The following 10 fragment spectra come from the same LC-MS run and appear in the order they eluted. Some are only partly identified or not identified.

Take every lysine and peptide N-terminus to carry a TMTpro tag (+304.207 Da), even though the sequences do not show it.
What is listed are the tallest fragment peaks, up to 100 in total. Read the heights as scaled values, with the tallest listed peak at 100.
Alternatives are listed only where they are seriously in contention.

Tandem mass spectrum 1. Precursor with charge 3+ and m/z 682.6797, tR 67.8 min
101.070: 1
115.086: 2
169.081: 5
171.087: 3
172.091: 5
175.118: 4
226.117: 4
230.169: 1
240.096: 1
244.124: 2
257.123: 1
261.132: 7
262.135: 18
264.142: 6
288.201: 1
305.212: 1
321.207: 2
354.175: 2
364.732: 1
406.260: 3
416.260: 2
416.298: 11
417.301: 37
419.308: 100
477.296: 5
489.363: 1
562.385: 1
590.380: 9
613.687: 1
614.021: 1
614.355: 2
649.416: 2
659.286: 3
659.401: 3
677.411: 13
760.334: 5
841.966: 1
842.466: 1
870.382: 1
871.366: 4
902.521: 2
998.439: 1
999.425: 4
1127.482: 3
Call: TALSPQQQQTY[Phospho]GAIR, 99%
Chemical formula: C79[13C]7H142N23[15N]2O30P; Error: -4.6 ppm
Peaks accounted for: 175.118 is y1, 288.201 is y2, 416.260 is y4, 659.286 is y5, 760.334 is y6, 406.260 is b1, 477.296 is b2, 590.380 is b3, 677.411 is b4, 902.521 is b6, 870.382 is y7-H2O, 871.366 is y7-NH3, 998.439 is y8-H2O, 999.425 is y8-NH3, 1127.482 is y9-NH3, 659.401 is b4-H2O, 562.385 is a3, 649.416 is a4, 354.175 is int. PQQ, 101.070 is imm Q, 305.212 is intact tag

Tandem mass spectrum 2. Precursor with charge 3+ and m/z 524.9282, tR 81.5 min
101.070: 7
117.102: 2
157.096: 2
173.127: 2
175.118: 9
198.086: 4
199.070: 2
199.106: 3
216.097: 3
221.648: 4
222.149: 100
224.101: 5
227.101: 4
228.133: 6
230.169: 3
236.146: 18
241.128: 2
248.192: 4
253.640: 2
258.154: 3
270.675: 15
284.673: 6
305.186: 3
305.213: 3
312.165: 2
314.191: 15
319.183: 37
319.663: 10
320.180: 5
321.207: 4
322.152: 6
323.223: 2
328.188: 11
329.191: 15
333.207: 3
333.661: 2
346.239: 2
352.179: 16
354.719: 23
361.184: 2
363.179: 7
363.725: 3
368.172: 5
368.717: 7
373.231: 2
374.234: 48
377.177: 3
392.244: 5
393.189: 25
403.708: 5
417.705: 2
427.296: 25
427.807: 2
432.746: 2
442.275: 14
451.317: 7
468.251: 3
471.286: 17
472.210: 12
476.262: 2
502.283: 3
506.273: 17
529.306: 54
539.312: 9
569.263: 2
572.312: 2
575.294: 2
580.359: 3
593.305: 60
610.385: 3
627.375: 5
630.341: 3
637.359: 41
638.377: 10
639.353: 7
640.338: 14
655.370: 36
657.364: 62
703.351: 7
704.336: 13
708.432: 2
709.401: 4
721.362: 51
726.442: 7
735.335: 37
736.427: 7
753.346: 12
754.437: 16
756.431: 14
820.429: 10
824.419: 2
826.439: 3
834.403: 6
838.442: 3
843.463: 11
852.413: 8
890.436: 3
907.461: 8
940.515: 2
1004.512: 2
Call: S[Phospho]PPSVQSLAM[Oxidation]R, 99%
Chemical formula: C57[13C]7H111N16[15N]2O23PS; Error: -4.8 ppm
Peaks accounted for: 175.118 is y1, 322.152 is y2, 393.189 is y3, 506.273 is y4, 253.640 is y4²⁺, 593.305 is y5, 721.362 is y6, 361.184 is y6²⁺, 820.429 is y7, 907.461 is y8, 1004.512 is y9, 472.210 is b1, 569.263 is b2, 753.346 is b4, 852.413 is b5, 258.154 is y2-CH4SO, 329.191 is y3-CH4SO, 442.275 is y4-CH4SO, 529.306 is y5-CH4SO, 575.294 is y5-H2O, 657.364 is y6-CH4SO, 703.351 is y6-H2O, 704.336 is y6-NH3, 352.179 is y6-H2O²⁺, 756.431 is y7-CH4SO, 843.463 is y8-CH4SO, 890.436 is y8-NH3, 940.515 is y9-CH4SO, 471.286 is b2-H3PO4, 655.370 is b4-H3PO4, 735.335 is b4-H2O, 754.437 is b5-H3PO4, 834.403 is b5-H2O, 824.419 is a5, 101.070 is imm Q, 305.213 is intact tag

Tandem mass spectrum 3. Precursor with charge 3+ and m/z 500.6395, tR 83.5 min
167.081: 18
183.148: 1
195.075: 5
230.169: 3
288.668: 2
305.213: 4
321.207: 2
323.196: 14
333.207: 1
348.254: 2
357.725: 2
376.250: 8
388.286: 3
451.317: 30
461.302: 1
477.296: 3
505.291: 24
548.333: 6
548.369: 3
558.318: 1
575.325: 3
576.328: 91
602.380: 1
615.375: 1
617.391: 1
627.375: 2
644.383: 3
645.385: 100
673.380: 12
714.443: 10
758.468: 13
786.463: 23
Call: AEAPLPS[Dehydrated]PK, 90%
Chemical formula: C57[13C]14H116N12[15N]4O18; Error: -2.5 ppm
Peaks accounted for: 451.317 is y1, 548.369 is y2, 617.391 is y3, 714.443 is y4, 357.725 is y4²⁺, 376.250 is b1, 505.291 is b2, 576.328 is b3, 673.380 is b4, 786.463 is b5, 558.318 is b3-H2O, 348.254 is a1, 477.296 is a2, 548.333 is a3, 645.385 is a4, 758.468 is a5, 167.081 is int. PS[Dehydrated], 305.213 is intact tag

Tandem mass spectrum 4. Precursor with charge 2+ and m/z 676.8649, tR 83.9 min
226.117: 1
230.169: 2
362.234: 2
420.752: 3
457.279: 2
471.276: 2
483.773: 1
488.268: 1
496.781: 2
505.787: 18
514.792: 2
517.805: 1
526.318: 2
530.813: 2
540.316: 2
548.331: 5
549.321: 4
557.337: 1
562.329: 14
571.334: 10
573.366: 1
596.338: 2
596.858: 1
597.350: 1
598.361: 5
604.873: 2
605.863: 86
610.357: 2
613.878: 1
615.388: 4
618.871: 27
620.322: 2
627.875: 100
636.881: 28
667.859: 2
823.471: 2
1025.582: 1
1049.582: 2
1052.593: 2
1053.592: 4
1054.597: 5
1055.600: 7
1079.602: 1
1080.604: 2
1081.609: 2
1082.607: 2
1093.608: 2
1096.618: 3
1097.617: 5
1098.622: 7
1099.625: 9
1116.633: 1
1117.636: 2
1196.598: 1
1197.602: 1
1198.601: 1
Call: GPRPQTS[Phospho]LL, 90% or GPRPQT[Phospho]SLL, 5%
The site of the modification is ambiguous.
Chemical formula: C50[13C]7H99N14[15N]2O19P; Error: -2.4 ppm; Peptide ends: one end was not made by the enzyme
Peaks accounted for under the best match: 362.234 is b1, 615.388 is b3, 420.752 is b5²⁺, 471.276 is b6²⁺, 598.361 is b3-NH3, 823.471 is b5-NH3, 505.787 is b7-H3PO4²⁺, 562.329 is b8-H3PO4²⁺, 627.875 is precursor-H3PO4²⁺, 667.859 is precursor-H2O²⁺

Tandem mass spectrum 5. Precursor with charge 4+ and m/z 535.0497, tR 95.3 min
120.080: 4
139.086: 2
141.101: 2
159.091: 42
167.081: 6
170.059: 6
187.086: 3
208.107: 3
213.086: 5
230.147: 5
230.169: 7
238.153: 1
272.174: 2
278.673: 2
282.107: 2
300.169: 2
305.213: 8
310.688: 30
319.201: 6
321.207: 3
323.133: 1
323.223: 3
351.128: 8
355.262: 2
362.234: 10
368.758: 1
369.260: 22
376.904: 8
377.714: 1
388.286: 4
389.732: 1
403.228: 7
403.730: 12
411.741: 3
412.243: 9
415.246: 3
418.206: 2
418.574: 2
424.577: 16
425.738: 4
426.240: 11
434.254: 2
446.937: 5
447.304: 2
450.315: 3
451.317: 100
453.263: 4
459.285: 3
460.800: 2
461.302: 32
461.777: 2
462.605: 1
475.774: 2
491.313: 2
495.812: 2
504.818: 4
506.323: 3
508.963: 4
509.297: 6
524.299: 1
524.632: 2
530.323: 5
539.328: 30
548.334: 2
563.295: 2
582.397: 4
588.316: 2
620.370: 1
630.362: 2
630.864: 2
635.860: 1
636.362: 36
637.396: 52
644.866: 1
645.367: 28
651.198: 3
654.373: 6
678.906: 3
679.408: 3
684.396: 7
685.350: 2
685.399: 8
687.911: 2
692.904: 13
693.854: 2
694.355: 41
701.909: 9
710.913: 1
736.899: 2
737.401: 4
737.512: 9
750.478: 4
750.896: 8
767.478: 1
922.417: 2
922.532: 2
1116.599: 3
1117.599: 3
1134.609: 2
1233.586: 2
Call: KPSSS[Phospho]PDLWK, 80% or KPSS[Phospho]SPDLWK, 15%
The site of the modification is ambiguous.
Peaks accounted for under the best match: 451.317 is y1, 637.396 is y2, 319.201 is y2²⁺, 750.478 is y3, 737.512 is b1, 369.260 is b1²⁺, 461.302 is b3²⁺, 504.818 is b4²⁺, 588.316 is b5²⁺, 694.355 is b7²⁺, 750.896 is b8²⁺, 620.370 is y2-NH3, 310.688 is y2-NH3²⁺, 495.812 is b4-H2O²⁺, 539.328 is b5-H3PO4²⁺, 645.367 is b7-H3PO4²⁺, 685.350 is b7-H2O²⁺, 701.909 is b8-H3PO4²⁺, 213.086 is int. PD, 272.174 is int. LW-CO, 300.169 is int. LW, 651.198 is int. PSSS[Phospho]PD, 159.091 is imm W, 305.213 is intact tag

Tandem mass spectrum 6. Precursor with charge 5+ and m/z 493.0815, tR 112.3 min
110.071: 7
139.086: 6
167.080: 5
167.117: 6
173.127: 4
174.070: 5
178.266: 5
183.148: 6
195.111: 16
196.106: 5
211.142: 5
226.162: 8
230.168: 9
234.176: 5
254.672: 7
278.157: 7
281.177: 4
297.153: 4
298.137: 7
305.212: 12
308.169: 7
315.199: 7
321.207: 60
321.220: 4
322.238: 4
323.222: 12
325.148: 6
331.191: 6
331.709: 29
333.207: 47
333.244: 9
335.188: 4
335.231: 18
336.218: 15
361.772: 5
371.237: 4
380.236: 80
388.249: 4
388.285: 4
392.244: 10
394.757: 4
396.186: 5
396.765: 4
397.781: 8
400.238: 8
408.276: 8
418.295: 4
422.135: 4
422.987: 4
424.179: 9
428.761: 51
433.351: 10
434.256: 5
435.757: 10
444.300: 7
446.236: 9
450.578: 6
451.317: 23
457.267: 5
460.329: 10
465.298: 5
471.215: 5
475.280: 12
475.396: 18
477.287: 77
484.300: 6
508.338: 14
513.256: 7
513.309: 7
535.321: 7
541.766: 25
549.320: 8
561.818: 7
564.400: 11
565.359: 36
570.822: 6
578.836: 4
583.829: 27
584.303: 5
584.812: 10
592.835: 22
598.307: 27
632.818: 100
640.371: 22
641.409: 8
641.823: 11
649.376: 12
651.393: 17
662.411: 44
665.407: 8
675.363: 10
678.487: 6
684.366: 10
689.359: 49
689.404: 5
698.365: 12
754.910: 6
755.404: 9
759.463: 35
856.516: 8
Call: ARPTS[Phospho]AGGLSLLPPPPGGK, 75% or ARPT[Phospho]SAGGLSLLPPPPGGK, 25%
The site of the modification is ambiguous.
Peaks accounted for under the best match: 451.317 is y1, 226.162 is y1²⁺, 508.338 is y2, 254.672 is y2²⁺, 565.359 is y3, 662.411 is y4, 331.709 is y4²⁺, 759.463 is y5, 380.236 is y5²⁺, 856.516 is y6, 428.761 is y6²⁺, 477.287 is y7²⁺, 513.256 is b7²⁺, 541.766 is b8²⁺, 598.307 is b9²⁺, 641.823 is b10²⁺, 698.365 is b11²⁺, 754.910 is b12²⁺, 400.238 is b5-H3PO4²⁺, 435.757 is b6-H3PO4²⁺, 549.320 is b9-H3PO4²⁺, 592.835 is b10-H3PO4²⁺, 632.818 is b10-H2O²⁺, 649.376 is b11-H3PO4²⁺, 689.359 is b11-H2O²⁺, 167.117 is int. PP-CO, 183.148 is int. LP-CO, 195.111 is int. PP, 211.142 is int. LP, 446.236 is int. PPPPG, 305.212 is intact tag

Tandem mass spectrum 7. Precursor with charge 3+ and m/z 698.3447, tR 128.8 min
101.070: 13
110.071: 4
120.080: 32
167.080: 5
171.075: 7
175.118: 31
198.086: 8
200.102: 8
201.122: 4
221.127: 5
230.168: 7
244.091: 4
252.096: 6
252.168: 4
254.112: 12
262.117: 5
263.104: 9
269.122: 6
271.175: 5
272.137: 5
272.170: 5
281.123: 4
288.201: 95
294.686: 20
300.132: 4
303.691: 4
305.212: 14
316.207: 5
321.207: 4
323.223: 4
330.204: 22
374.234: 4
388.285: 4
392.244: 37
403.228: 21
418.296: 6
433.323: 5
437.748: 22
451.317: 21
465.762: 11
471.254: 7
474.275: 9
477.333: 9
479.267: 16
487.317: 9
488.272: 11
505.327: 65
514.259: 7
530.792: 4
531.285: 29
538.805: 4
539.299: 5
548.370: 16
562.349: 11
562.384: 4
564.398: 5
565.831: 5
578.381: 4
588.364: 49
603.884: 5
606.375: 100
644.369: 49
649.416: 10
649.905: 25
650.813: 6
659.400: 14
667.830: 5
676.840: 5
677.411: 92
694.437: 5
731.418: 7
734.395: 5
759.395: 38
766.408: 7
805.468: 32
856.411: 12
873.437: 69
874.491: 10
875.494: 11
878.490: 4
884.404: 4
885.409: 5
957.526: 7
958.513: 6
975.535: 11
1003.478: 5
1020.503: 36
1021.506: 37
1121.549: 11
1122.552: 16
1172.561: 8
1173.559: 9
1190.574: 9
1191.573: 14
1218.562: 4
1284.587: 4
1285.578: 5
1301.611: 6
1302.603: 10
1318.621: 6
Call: SITAQS[Phospho]TFNDLQDLR, 99%
Chemical formula: C80[13C]7H143N22[15N]2O33P; Error: -1.9 ppm; Peptide ends: one end was not made by the enzyme
Peaks accounted for: 175.118 is y1, 288.201 is y2, 403.228 is y3, 531.285 is y4, 644.369 is y5, 759.395 is y6, 873.437 is y7, 1020.503 is y8, 1121.549 is y9, 392.244 is b1, 505.327 is b2, 606.375 is b3, 677.411 is b4, 805.468 is b5, 271.175 is y2-NH3, 514.259 is y4-NH3, 856.411 is y7-NH3, 1003.478 is y8-NH3, 1190.574 is y10-H3PO4, 1318.621 is y11-H3PO4, 487.317 is b2-H2O, 588.364 is b3-H2O, 659.400 is b4-H2O, 874.491 is b6-H3PO4, 975.535 is b7-H3PO4, 477.333 is a2, 578.381 is a3, 649.416 is a4, 200.102 is int. AQ, 244.091 is int. QD, 262.117 is int. FN, 101.070 is imm Q, 120.080 is imm F, 305.212 is intact tag, 875.494 is b6-H3PO4 M+1, 1021.506 is y8 M+1

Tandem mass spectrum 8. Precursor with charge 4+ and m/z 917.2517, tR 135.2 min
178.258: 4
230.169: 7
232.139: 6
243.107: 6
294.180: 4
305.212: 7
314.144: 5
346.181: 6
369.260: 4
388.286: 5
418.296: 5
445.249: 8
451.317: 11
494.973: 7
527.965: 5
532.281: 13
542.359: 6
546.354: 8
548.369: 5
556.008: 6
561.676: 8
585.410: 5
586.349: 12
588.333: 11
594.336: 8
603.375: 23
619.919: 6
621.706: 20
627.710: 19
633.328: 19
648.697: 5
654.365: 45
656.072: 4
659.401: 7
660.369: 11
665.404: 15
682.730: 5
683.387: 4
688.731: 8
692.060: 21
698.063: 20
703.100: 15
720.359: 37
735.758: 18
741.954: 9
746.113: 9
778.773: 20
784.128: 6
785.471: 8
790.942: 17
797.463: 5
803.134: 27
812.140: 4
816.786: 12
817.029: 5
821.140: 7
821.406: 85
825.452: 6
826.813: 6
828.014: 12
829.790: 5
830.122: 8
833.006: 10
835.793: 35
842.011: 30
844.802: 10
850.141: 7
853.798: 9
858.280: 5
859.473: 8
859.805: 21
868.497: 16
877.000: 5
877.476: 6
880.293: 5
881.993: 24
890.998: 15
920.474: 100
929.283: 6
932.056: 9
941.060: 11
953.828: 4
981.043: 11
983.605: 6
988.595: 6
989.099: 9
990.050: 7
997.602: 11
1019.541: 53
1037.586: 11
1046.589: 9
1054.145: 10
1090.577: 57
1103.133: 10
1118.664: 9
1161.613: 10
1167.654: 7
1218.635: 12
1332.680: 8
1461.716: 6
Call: KKS[Phospho]EDSLPTILENGAAVVTSTSVNGR, 98%
Chemical formula: C136[13C]21H269N36[15N]6O54P; Error: -2.2 ppm
Peaks accounted for: 232.139 is y2, 346.181 is y3, 445.249 is y4, 532.281 is y5, 633.328 is y6, 720.359 is y7, 821.406 is y8, 920.474 is y9, 1019.541 is y10, 1090.577 is y11, 1161.613 is y12, 1218.635 is y13, 1332.680 is y14, 1461.716 is y15, 369.260 is b1²⁺, 585.410 is b2²⁺, 790.942 is b5²⁺, 890.998 is b7²⁺, 594.336 is b7³⁺, 990.050 is b9²⁺, 660.369 is b9³⁺, 1046.589 is b10²⁺, 698.063 is b10³⁺, 1103.133 is b11²⁺, 735.758 is b11³⁺, 1167.654 is b12²⁺, 778.773 is b12³⁺, 816.786 is b13³⁺, 835.793 is b14³⁺, 859.473 is b15³⁺, 619.919 is b3-H3PO4²⁺, 741.954 is b5-H3PO4²⁺, 785.471 is b6-H3PO4²⁺, 825.452 is b6-H2O²⁺, 842.011 is b7-H3PO4²⁺, 881.993 is b7-H2O²⁺, 941.060 is b9-H3PO4²⁺, 981.043 is b9-H2O²⁺, 997.602 is b10-H3PO4²⁺, 1037.586 is b10-H2O²⁺, 1054.145 is b11-H3PO4²⁺, 1118.664 is b12-H3PO4²⁺, 243.107 is int. NGA, 314.144 is int. NGAA, 305.212 is intact tag, 859.805 is b15³⁺ M+1

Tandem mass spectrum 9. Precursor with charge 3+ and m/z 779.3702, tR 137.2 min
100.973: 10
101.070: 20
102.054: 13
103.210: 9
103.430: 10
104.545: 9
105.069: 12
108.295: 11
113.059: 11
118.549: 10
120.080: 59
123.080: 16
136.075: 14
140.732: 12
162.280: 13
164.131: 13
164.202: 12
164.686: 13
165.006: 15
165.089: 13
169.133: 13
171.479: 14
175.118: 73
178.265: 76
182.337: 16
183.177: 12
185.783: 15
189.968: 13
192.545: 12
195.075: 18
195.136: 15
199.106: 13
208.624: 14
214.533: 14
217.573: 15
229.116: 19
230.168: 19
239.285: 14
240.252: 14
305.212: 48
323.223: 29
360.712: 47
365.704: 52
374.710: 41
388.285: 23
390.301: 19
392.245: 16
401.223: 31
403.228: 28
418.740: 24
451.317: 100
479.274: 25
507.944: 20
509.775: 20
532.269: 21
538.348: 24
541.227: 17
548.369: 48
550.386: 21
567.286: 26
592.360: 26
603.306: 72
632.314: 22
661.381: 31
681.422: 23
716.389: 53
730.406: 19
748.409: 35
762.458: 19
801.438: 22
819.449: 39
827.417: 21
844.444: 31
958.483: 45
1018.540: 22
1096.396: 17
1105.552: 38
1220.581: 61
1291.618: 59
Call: SSLS[Phospho]SAQADFNQLAELDR, 70% or SSLSS[Phospho]AQADFNQLAELDR, 30%
The site of the modification is ambiguous.
Peaks accounted for under the best match: 175.118 is y1, 403.228 is y3, 532.269 is y4, 603.306 is y5, 716.389 is y6, 844.444 is y7, 958.483 is y8, 1105.552 is y9, 1220.581 is y10, 1291.618 is y11, 392.245 is b1, 479.274 is b2, 592.360 is b3, 827.417 is y7-NH3, 661.381 is b4-H3PO4, 748.409 is b5-H3PO4, 819.449 is b6-H3PO4, 1018.540 is b8-H3PO4, 101.070 is imm Q, 102.054 is imm E, 120.080 is imm F, 305.212 is intact tag

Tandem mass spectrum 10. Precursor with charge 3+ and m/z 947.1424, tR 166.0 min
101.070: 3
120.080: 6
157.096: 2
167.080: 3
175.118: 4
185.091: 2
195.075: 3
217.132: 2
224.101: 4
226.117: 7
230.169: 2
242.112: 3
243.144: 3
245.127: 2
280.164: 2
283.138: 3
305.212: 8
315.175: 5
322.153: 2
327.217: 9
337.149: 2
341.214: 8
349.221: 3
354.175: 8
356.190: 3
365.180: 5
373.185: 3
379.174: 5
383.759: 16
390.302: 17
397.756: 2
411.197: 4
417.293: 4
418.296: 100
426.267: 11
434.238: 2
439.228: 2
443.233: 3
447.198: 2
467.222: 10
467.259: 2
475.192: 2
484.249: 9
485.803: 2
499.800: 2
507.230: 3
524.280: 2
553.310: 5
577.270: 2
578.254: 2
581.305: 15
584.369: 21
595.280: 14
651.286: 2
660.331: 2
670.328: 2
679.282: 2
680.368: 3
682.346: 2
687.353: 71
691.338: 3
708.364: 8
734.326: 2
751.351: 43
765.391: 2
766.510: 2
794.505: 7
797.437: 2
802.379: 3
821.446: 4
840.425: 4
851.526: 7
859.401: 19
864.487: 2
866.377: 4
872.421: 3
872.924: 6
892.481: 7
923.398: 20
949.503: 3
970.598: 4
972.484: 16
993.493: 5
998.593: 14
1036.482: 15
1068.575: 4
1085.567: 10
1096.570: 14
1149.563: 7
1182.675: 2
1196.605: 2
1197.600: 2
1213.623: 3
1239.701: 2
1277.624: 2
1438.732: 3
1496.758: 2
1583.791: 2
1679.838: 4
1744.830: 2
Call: IPS[Phospho]PIGFPSGPQQLLGDPFQGM[Oxidation]R, 99%
Chemical formula: C119[13C]7H197N30[15N]2O38PS; Error: -1.6 ppm
Peaks accounted for: 175.118 is y1, 322.153 is y2, 379.174 is y3, 507.230 is y4, 751.351 is y6, 866.377 is y7, 923.398 is y8, 1036.482 is y9, 1149.563 is y10, 1277.624 is y11, 872.421 is y16²⁺, 418.296 is b1, 682.346 is b3, 892.481 is b5, 949.503 is b6, 1096.570 is b7, 315.175 is y3-CH4SO, 443.233 is y4-CH4SO, 687.353 is y6-CH4SO, 734.326 is y6-NH3, 802.379 is y7-CH4SO, 859.401 is y8-CH4SO, 972.484 is y9-CH4SO, 1085.567 is y10-CH4SO, 1213.623 is y11-CH4SO, 1438.732 is y13-CH4SO, 1679.838 is y16-CH4SO, 840.425 is y16-CH4SO²⁺, 584.369 is b3-H3PO4, 794.505 is b5-H3PO4, 851.526 is b6-H3PO4, 998.593 is b7-H3PO4, 1182.675 is b9-H3PO4, 1239.701 is b10-H3PO4, 390.302 is a1, 864.487 is a5, 1068.575 is a7, 157.096 is int. PS-CO, 167.080 is int. PS-H2O, 185.091 is int. PS, 217.132 is int. FP-CO, 224.101 is int. PSG-H2O, 226.117 is int. PQ, 242.112 is int. PSG, 245.127 is int. FP, 283.138 is int. GPQ, 354.175 is int. PQQ, 373.185 is int. PFQ, 411.197 is int. GPQQ, 467.222 is int. PSGPQ, 467.259 is int. PQQL, 475.192 is int. PS[Phospho]PI, 595.280 is int. PSGPQQ, 679.282 is int. PS[Phospho]PIGF, 101.070 is imm Q, 120.080 is imm F, 305.212 is intact tag, 872.924 is y16²⁺ M+1

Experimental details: Sample conditions: fraction: 7. Proteins were cut into peptides with trypsin. The method of fragmentation was HCD.